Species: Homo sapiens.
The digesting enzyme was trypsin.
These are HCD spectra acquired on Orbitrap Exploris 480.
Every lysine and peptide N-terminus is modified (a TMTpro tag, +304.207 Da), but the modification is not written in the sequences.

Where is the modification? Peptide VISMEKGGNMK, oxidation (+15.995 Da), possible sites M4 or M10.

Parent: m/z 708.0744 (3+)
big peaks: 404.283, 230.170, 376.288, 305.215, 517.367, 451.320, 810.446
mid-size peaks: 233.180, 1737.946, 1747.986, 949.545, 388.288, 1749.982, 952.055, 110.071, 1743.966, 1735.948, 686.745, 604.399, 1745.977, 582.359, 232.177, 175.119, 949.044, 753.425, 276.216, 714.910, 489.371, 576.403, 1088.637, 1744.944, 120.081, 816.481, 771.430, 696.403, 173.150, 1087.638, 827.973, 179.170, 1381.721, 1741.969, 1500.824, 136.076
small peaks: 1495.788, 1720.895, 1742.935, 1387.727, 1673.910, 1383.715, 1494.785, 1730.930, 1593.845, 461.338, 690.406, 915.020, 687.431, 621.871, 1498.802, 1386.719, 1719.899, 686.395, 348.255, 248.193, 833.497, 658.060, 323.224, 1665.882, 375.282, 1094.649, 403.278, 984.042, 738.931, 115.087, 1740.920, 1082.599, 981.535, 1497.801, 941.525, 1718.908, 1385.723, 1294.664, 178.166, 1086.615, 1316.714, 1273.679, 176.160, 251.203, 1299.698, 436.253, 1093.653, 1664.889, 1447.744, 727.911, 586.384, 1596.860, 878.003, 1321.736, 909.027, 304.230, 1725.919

The evidence from y2 at 582.359, y4 at 753.425 and y5 at 810.446 fits M4 and not M10. M4 is the modified position, so the peptide reads VISM(+15.99)EKGGNMK.

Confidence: very strong
Ion assignments:
m/z 305.215: intact tag
m/z 376.288: a1
m/z 404.283: b1
m/z 451.320: y1
m/z 489.371: a2
m/z 517.367: b2
m/z 576.403: a3
m/z 582.359: y2
m/z 586.384: b3-H2O
m/z 604.399: b3
m/z 621.871: y6++
m/z 686.395: y7++
m/z 686.745: precursor-CH4SO+++
m/z 687.431: b4-CH4SO
m/z 696.403: y3
m/z 753.425: y4
m/z 810.446: y5
m/z 816.481: b5-CH4SO
m/z 1500.824: y8-H2O